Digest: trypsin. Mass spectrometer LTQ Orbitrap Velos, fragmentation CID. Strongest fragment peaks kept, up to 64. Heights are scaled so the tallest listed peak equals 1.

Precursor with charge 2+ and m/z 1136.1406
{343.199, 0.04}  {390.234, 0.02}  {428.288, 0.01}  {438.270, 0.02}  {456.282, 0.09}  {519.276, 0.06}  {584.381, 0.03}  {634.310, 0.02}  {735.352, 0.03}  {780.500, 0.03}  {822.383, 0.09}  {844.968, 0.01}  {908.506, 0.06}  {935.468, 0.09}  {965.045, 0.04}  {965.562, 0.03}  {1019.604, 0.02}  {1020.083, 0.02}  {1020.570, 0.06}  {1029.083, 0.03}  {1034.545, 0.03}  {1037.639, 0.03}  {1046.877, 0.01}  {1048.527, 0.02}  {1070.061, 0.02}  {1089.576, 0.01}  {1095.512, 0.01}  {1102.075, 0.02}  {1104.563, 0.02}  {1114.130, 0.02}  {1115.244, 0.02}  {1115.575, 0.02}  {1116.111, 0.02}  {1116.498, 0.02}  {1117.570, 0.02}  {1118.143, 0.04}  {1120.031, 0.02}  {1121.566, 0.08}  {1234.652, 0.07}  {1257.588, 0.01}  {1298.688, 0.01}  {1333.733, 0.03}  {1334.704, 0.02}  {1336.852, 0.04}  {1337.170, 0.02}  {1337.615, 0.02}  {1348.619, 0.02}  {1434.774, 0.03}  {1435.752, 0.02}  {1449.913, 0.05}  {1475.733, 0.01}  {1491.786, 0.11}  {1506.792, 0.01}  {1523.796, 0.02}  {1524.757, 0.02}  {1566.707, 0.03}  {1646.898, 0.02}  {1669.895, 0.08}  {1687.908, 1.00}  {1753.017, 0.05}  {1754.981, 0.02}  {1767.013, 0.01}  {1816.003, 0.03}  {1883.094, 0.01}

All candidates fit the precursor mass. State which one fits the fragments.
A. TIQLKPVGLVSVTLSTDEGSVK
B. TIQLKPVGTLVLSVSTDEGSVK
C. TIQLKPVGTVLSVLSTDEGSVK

Best fit: C

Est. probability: 0.99
Peak assignments: 343.199 = b3; 390.234 = y4; 428.288 = a4; 438.270 = b4-H2O; 456.282 = b4; 519.276 = y5; 584.381 = b5; 634.310 = y6; 735.352 = y7; 780.500 = b7; 822.383 = y8; 908.506 = y18 2+; 935.468 = y9; 965.045 = y19 2+; 1020.083 = y20-H2O 2+; 1020.570 = y20-NH3 2+; 1029.083 = y20 2+; 1034.545 = y10; 1037.639 = b10; 1104.563 = y11-NH3; 1121.566 = y11; 1234.652 = y12; 1333.733 = y13; 1434.774 = y14; 1449.913 = b14; 1491.786 = y15; 1669.895 = y17-H2O; 1687.908 = y17; 1753.017 = b17; 1816.003 = y18